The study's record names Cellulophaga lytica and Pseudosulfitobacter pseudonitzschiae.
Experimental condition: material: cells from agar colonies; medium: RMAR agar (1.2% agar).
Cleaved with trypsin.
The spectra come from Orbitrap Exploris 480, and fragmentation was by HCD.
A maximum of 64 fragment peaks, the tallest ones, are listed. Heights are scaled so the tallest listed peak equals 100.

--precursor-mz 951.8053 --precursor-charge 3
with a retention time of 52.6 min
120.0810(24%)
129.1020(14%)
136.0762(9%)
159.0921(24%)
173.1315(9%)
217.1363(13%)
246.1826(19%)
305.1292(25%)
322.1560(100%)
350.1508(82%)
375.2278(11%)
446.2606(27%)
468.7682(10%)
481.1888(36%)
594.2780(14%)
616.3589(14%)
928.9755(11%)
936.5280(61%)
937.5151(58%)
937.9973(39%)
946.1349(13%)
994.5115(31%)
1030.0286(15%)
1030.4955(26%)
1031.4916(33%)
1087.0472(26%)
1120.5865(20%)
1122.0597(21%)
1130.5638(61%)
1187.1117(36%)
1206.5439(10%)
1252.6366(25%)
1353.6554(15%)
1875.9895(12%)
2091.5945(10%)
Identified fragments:
ion	m/z
y2 +VK	246.1826
y3 +E	375.2278
y4 +A	446.2606
y6 +GI	616.3589
y10	1120.5865
y17^2	994.5115
y18^2 +A	1030.0286
y19^2 +N	1087.0472
y20^2 +S	1130.5638
y21^2 +I	1187.1117
y22^2 +M	1252.6366
b2 +WY	350.1508
b3 +M	481.1888
b4 +I	594.2780
y1-H2O	129.1020
y16-NH3^2	928.9755
y20-NH3^2	1122.0597
a2	322.1560
precursor-NH3^3	946.1349
immonium F	120.0810
immonium Y	136.0762
immonium W	159.0921
First choice: WYMISNANPWDNLKFDLEGIAEVK
Reliability: 0.90
Other possibilities: -
Modified residues: none
Molecular formula: C132H193N31O38S
Theoretical neutral mass: 2852.3844 Da
Error: +3.4 ppm
Explained intensity: 66%
Bonds covered: 11 of 23
Source protein: Isoleucine--tRNA ligase (ileS, F0REU4)
Residues: 706-729
Taxon: Cellulophaga lytica
Precursor neutral mass: 2852.394 Da